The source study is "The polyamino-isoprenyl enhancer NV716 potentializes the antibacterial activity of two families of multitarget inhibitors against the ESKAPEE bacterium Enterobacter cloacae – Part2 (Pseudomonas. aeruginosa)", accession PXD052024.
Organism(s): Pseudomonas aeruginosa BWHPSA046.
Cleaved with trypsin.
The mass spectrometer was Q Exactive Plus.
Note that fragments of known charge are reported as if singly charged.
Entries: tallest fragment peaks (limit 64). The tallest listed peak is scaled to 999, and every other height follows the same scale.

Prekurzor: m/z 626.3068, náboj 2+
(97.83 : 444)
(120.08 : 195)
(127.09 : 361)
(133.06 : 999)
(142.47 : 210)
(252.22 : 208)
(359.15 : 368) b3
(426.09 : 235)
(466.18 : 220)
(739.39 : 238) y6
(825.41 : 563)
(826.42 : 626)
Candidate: TEQPGQGEHLR (confidence 60%)